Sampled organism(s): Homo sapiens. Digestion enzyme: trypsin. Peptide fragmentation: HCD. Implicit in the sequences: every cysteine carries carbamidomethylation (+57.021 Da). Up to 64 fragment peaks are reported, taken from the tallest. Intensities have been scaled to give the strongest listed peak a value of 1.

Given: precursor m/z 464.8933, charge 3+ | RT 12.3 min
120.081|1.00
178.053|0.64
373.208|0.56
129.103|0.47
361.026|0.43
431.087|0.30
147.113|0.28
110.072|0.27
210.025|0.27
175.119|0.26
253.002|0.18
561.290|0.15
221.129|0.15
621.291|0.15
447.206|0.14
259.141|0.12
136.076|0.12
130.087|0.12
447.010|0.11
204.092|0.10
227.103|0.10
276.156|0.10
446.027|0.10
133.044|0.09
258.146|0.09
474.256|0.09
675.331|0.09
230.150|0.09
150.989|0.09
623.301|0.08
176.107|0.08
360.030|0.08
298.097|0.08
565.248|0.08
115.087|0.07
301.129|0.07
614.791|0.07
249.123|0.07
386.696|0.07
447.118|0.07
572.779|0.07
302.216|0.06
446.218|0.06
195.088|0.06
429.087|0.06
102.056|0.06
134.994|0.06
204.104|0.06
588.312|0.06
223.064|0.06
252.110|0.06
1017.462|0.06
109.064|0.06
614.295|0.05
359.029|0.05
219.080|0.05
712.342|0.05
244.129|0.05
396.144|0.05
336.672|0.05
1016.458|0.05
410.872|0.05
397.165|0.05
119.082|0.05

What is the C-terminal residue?
Lysine [K].

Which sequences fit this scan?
{"FTKDEPNSTPEK": "very high"}

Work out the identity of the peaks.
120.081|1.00 imm(F)
178.053|0.64 none
373.208|0.56 y3
129.103|0.47 y1-H2O
361.026|0.43 none
431.087|0.30 none
147.113|0.28 y1
110.072|0.27 none
210.025|0.27 none
175.119|0.26 none
253.002|0.18 none
561.290|0.15 y5
221.129|0.15 a2
621.291|0.15 b5
447.206|0.14 none
259.141|0.12 none
136.076|0.12 none
130.087|0.12 y1-NH3
447.010|0.11 none
204.092|0.10 none
227.103|0.10 none
276.156|0.10 y2
446.027|0.10 none
133.044|0.09 none
258.146|0.09 y2-H2O
474.256|0.09 y4
675.331|0.09 y6
230.150|0.09 none
150.989|0.09 none
623.301|0.08 y11(2+)
176.107|0.08 none
360.030|0.08 none
298.097|0.08 none
565.248|0.08 none
115.087|0.07 none
301.129|0.07 none
614.791|0.07 y11-NH3(2+)
249.123|0.07 b2
386.696|0.07 y7(2+)
447.118|0.07 none
572.779|0.07 y10(2+)
302.216|0.06 none
446.218|0.06 none
195.088|0.06 none
429.087|0.06 none
102.056|0.06 imm(E)
134.994|0.06 none
204.104|0.06 none
588.312|0.06 none
223.064|0.06 none
252.110|0.06 none
1017.462|0.06 y9 iso1
109.064|0.06 none
614.295|0.05 y11-H2O(2+)
359.029|0.05 none
219.080|0.05 none
712.342|0.05 none
244.129|0.05 none
396.144|0.05 none
336.672|0.05 none
1016.458|0.05 y9
410.872|0.05 none
397.165|0.05 none
119.082|0.05 none

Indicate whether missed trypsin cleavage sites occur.
Missed cleavages: 1; C-terminal to K3.